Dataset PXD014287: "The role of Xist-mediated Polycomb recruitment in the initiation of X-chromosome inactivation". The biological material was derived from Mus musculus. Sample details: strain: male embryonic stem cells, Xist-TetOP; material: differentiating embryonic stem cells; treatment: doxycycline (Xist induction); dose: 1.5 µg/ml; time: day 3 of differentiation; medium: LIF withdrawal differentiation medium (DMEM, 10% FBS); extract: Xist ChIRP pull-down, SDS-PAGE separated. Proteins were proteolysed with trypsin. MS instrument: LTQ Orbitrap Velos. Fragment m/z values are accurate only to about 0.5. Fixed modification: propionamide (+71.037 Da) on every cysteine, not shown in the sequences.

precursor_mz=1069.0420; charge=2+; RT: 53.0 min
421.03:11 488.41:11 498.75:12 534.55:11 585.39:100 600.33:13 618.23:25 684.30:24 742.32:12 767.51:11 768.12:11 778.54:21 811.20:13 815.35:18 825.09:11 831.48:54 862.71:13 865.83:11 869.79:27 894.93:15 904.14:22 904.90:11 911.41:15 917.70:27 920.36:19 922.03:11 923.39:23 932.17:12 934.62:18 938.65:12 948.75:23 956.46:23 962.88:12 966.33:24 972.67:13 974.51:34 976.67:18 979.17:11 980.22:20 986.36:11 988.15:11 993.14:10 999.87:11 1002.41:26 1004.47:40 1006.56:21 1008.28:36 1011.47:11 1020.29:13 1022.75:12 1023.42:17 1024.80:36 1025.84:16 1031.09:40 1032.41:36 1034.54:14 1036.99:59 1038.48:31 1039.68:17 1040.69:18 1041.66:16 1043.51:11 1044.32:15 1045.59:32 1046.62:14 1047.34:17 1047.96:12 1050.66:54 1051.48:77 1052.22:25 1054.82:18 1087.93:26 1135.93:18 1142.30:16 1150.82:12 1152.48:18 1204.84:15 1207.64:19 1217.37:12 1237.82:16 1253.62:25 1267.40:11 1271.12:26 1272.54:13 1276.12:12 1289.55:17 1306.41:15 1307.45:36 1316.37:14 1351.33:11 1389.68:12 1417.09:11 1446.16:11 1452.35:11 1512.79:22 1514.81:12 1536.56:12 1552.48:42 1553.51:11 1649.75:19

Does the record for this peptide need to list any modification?
Yes, the following: oxidation on M8 and oxidation on M13.

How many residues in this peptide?
19 residues.

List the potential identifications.
FIGAVNNM(ox)DQTVM(ox)VPSLLR
Match probability: 99%

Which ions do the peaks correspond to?
585.39 (y_5), 684.30 (y_6), 831.48 (y_7), 1306.41 (b_12), 1552.48 (b_14), 1289.55 (b_12-17), 488.41 (y_4 or b_5), 1649.75 (y_14 or b_15), 1553.51 (b_14 M+1)

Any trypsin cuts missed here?
Zero.

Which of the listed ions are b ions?
b12 and b14.

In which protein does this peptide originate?
Mid1-interacting protein 1 (Mid1ip1, Q9CQ20), residues 21 to 39.